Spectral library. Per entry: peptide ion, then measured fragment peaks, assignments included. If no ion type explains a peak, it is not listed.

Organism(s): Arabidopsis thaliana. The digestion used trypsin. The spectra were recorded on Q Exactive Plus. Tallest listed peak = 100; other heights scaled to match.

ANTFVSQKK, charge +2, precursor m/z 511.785
picco 186.088: 100 b2
picco 129.103: 77 y1-H2O
picco 589.367: 66 y5
picco 736.434: 65 y6
picco 837.479: 47 y7
picco 84.081: 45 immonium K-NH3
picco 419.243: 36 y7^2
picco 490.300: 36 y4
picco 74.061: 29 immonium T
picco 147.113: 29 y1
picco 275.209: 26 y2
picco 72.082: 25 immonium V
picco 169.061: 25 b2-NH3
picco 287.136: 25 b3
picco 216.097: 25 int(NT)
picco 269.126: 22 b3-H2O
picco 503.275: 20 p-NH3^2
picco 502.782: 19 p-H2O^2
picco 120.081: 18 immonium F
Confidence: 99%

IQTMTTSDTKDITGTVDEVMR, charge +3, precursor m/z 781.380
picco 242.150: 100 b2
picco 1007.481: 97 y9
picco 1050.990: 69 y19^2
picco 763.369: 65 b7
picco 906.429: 57 y8
picco 934.948: 42 y17^2
picco 1235.596: 41 y11
picco 1120.558: 38 y10
picco 649.306: 36 y5
picco 175.119: 30 y1
picco 225.122: 30 b2-NH3
picco 343.198: 24 b3
picco 325.188: 24 b3-H2O
picco 534.268: 23 y4
Confidence: 99%